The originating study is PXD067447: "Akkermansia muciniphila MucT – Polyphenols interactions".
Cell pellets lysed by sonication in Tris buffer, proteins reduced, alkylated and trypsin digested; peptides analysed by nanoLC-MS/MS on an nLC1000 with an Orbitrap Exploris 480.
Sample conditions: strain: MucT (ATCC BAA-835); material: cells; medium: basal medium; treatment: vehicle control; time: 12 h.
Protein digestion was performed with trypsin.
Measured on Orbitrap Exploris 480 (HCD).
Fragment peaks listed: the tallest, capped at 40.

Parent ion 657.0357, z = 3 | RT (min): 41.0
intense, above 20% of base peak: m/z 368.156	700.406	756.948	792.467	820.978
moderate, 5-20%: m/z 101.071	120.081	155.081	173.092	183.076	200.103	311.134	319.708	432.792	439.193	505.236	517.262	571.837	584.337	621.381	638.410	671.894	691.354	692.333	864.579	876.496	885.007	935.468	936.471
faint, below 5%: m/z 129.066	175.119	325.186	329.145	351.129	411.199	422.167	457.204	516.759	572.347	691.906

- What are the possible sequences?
  EAQGAIGTVYDLLPPRLR (99%)

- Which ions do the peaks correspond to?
    175.12 y1
  638.41 y5
  319.71 y5++
  864.58 y7
  432.79 y7++
  571.84 y9++
  671.89 y11++
  700.41 y12++
  756.95 y13++
  792.47 y14++
  820.98 y15++
  885.01 y16++
  329.15 b3
  457.20 b5
  876.50 y16-NH3++
  183.08 b2-H2O
  311.13 b3-H2O
  368.16 b4-H2O
  439.19 b5-H2O
  173.09 a2
  129.07 int. GA
  200.10 int. AQ
  101.07 immonium Q